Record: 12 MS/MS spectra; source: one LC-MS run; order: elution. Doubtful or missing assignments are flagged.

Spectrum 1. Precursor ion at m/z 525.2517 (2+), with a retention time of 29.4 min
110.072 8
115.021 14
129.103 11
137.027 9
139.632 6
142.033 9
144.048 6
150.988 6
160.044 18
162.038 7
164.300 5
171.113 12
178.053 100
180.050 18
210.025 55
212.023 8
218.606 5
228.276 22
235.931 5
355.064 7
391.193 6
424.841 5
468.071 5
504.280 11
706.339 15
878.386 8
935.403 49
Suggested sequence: IGGDSDLSER picked at isotope +1
Probability correct: 0.99
PTMs: none; Observed mass: 1048.489 Da (M+1 peak); Stretches of unproven order: G3-D4, S5-D6, S8-R10
Fragment assignments: y3 391.19 | y4 504.28 | y6 706.34 | y8 878.39 | y9 935.40 | b2 171.11

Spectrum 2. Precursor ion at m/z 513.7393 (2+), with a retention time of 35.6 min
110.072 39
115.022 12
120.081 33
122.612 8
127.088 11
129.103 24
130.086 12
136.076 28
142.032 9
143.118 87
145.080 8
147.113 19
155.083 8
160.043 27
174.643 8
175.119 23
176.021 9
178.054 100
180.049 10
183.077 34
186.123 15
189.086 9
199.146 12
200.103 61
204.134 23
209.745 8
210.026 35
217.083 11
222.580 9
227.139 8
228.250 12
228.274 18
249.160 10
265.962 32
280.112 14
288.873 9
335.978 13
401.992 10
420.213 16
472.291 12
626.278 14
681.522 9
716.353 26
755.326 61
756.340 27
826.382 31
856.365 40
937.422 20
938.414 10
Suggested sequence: AQAGFMSEGK picked at isotope +1
Probability correct: 0.90
PTMs: none; Observed mass: 1025.464 Da (M+1 peak); Stretches of unproven order: A1-Q2, G4-M6, S7-E8
Fragment assignments: y1 147.11 | y2 204.13 | y4 420.21 | y7 755.33 | y8 826.38 | b2 200.10 | y1-H2O 129.10 | y1-NH3 130.09 | y2-H2O 186.12 | y9-NH3 937.42 | b2-NH3 183.08 | F immonium 120.08

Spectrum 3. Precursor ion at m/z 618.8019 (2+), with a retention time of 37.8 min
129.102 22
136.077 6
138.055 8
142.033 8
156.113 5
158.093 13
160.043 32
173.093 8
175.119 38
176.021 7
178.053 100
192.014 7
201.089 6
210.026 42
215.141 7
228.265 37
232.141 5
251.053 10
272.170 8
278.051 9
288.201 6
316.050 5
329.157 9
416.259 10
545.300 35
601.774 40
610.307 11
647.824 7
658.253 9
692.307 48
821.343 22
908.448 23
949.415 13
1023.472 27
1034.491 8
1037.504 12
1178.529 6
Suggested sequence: [Carbamidomethyl]-RDFSEEQLR
Probability correct: 0.85
PTMs: carbamidomethylation on the N-terminus; Precursor error: -0.2 ppm; Observed mass: 1235.589 Da; Stretches of unproven order: F3-E5
Fragment assignments: y1 175.12 | y2 288.20 | y3 416.26 | y4 545.30 | y7 908.45 | y8 1023.47 | b2 329.16 | b5 692.31 | b6 821.34 | b7 949.42 | y1-NH3 158.09

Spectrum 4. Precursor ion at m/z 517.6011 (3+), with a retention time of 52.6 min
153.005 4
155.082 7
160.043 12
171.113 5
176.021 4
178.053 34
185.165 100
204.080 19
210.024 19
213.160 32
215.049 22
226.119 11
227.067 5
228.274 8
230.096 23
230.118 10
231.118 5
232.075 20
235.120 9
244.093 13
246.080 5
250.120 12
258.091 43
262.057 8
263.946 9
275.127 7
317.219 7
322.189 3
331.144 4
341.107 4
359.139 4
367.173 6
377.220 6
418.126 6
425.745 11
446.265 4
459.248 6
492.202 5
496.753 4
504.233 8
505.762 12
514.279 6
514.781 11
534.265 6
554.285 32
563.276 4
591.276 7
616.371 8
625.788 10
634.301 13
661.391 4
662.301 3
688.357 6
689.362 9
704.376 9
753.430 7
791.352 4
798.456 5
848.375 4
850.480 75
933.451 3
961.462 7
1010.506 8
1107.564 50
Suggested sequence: LVAC[Carbamidomethyl]PC[Carbamidomethyl]PHVAEGLK
Probability correct: 0.99
PTMs: carbamidomethylation on C4 and carbamidomethylation on C6; Precursor error: +4.5 ppm; Observed mass: 1549.781 Da; Stretches of unproven order: L1-V2, V9-A10, G12-K14
Fragment assignments: y3 317.22 | y4 446.27 | y6 616.37 | y7 753.43 | y7^2 377.22 | y8 850.48 | y8^2 425.75 | y9 1010.51 | y9^2 505.76 | y10 1107.56 | y10^2 554.29 | y11^2 634.30 | b2 213.16 | y9-H2O^2 496.75 | y11-NH3^2 625.79 | a2 185.17 | internal VA 171.11 | internal AC[Carbamidomethyl]-CO 204.08 | internal C[Carbamidomethyl]P-CO 230.10 | internal AC[Carbamidomethyl] 232.08 | internal PH 235.12 | internal C[Carbamidomethyl]P 258.09 | internal VAC[Carbamidomethyl] 331.14 | internal PC[Carbamidomethyl]PH 492.20 | internal PHVAE 534.27 | internal PC[Carbamidomethyl]PHV 591.28

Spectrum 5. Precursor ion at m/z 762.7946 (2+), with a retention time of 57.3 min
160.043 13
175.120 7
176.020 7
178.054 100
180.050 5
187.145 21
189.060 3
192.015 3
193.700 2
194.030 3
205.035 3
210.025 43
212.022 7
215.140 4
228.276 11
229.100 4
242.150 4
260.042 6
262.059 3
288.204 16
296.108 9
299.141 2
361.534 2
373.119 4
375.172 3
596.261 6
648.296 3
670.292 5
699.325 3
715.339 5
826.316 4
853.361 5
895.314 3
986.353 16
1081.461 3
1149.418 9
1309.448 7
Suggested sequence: TLC[Carbamidomethyl]YC[Carbamidomethyl]DDFC[Carbamidomethyl]NR picked at isotope +1
Probability correct: 0.99
PTMs: carbamidomethylation on C3, carbamidomethylation on C5 and carbamidomethylation on C9; Observed mass: 1523.575 Da (M+1 peak); Stretches of unproven order: T1-L2, F8-N10
Fragment assignments: y1 175.12 | y4 596.26 | y6 826.32 | y7 986.35 | y8 1149.42 | y9 1309.45 | b2 215.14 | b3 375.17 | a2 187.15

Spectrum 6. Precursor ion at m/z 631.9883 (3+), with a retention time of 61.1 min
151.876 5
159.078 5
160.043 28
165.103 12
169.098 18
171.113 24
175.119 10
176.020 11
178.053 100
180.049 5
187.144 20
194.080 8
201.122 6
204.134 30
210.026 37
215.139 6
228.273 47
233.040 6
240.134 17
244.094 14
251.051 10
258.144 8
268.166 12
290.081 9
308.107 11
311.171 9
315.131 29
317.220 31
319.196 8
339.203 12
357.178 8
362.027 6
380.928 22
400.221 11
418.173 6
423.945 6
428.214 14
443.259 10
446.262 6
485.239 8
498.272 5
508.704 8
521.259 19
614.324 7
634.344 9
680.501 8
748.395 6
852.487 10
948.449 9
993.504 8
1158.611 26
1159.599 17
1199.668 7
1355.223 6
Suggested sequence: AVFC[Carbamidomethyl]EKPIAENISDTAK picked at isotope +1
Probability correct: 0.90
PTMs: carbamidomethylation on C4; Observed mass: 1892.943 Da (M+1 peak); Stretches of unproven order: A1-V2, F3-K6, P7-I8, A9-E10, S13-D14, T15-K17
Fragment assignments: y3 319.20 | y5 521.26 | y6 634.34 | y7 748.40 | y9 948.45 | y11 1158.61 | b2 171.11 | y2-NH3 201.12

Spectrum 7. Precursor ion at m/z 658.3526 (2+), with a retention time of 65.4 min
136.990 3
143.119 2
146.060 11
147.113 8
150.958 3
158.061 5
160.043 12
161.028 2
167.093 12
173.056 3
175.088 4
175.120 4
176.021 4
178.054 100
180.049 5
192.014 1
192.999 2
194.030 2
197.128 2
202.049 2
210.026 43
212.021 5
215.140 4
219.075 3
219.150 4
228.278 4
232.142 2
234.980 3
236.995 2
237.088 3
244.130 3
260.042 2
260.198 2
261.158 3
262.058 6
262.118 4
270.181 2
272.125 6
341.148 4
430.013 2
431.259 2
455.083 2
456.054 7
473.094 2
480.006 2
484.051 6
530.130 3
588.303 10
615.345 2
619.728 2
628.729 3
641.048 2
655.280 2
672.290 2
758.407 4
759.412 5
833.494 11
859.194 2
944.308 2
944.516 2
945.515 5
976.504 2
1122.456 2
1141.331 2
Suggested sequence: GDVVSVGLPGGETK picked at isotope +1
Probability correct: 0.40
Observed mass: 1314.691 Da (M+1 peak)
Fragment assignments: y1 147.11 | y6 588.30 | y8 758.41 | y10 944.52 | b2 173.06 | b3 272.13 | a3 244.13 | y8+i 759.41 | y10+i 945.52

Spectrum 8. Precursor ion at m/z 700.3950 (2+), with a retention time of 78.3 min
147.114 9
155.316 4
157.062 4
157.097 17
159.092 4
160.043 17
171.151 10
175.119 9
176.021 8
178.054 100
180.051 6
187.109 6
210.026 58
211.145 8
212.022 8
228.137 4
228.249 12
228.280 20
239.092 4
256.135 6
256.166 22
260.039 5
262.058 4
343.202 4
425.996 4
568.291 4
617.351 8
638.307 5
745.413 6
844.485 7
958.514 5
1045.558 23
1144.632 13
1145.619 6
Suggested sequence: GVVVSNVQLN[Deamidated]LEK
Probability correct: 0.85
PTMs: deamidation on N10; Precursor error: +2.6 ppm; Observed mass: 1398.775 Da; Stretches of unproven order: G1-V2, L9-E12
Fragment assignments: y1 147.11 | y5 617.35 | y6 745.41 | y7 844.49 | y8 958.51 | y9 1045.56 | y10 1144.63 | b2 157.10 | b3 256.17

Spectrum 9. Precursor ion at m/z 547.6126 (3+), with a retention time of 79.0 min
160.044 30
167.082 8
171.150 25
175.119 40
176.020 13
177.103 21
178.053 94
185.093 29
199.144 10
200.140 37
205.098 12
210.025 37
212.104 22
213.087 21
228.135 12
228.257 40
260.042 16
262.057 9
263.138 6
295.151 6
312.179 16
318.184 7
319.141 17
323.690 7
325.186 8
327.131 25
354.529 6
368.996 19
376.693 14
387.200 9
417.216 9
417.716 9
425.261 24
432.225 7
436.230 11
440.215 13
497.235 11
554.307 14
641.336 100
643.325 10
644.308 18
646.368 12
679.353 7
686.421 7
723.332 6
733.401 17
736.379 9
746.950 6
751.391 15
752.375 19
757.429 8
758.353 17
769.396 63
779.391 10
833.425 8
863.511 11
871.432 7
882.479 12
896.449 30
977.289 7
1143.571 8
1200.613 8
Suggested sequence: DPNIGFNIQSEIHR picked at isotope +1
Probability correct: 0.98
PTMs: none; Observed mass: 1639.816 Da (M+1 peak); Stretches of unproven order: D1-P2
Fragment assignments: y1 175.12 | y2 312.18 | y3 425.26 | y4 554.31 | y5 641.34 | y6 769.40 | y7 882.48 | y10 1200.61 | b2 213.09 | b3 327.13 | b4 440.22 | b5 497.24 | b6 644.31 | b7 758.35 | b8 871.43 | y2-NH3 295.15 | y6-H2O 751.39 | y6-NH3 752.38 | y6-NH3^2 376.69 | a2 185.09 | internal GF-CO 177.10 | internal NI-CO 200.14 | internal GF 205.10 | internal PN 212.10 | internal NI 228.14 | internal IGF 318.18 | internal GFN 319.14 | internal PNI 325.19 | internal NIGF 432.23

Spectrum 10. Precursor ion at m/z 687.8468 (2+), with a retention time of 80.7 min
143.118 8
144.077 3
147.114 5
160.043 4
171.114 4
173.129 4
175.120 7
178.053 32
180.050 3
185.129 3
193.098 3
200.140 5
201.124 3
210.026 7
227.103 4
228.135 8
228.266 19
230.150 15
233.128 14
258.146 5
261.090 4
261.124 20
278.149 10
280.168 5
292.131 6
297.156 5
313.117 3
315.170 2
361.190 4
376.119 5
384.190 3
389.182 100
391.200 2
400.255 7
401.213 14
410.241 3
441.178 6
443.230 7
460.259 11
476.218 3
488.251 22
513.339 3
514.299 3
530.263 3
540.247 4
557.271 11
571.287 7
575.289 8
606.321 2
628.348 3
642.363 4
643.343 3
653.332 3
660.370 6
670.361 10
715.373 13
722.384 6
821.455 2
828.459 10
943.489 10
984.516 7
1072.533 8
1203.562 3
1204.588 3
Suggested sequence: GLMEDISNIPER picked at isotope +1
Probability correct: 0.99
PTMs: none; Observed mass: 1373.679 Da (M+1 peak); Stretches of unproven order: G1-L2, P10-E11
Fragment assignments: y1 175.12 | y3 401.21 | y4 514.30 | y5 628.35 | y6 715.37 | y7 828.46 | y8 943.49 | y9 1072.53 | y10 1203.56 | b2 171.11 | y3-NH3 384.19 | a2 143.12

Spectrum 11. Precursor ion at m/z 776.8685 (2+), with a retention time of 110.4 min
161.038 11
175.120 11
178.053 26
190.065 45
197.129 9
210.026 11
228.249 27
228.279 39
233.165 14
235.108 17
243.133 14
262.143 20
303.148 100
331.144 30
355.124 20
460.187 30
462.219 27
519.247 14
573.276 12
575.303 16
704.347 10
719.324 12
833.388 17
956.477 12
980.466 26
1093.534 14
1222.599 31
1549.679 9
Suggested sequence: [Carbamidomethyl]-C[Carbamidomethyl]LELFEELAEDK
Probability correct: 0.65
Observed mass: 1551.722 Da
Fragment assignments: y2 262.14 | y4 462.22 | y5 575.30 | y6 704.35 | y7 833.39 | y8 980.47 | y9 1093.53 | y10 1222.60 | b2 331.14 | b3 460.19 | b4 573.28 | a1 190.07 | a2 303.15 | internal LE 243.13 | internal ELFE 519.25

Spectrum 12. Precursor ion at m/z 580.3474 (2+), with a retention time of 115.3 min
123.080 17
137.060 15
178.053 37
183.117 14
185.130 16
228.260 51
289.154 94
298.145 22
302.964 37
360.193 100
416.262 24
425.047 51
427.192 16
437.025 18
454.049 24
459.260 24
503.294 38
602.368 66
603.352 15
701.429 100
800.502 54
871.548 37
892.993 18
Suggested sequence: not identified
Observed mass: 1158.680 Da

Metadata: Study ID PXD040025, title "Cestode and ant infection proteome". The sample comes from Temnothorax nylanderi. The digest was prepared with trypsin. Spectra from Q Exactive HF, fragmentation method HCD.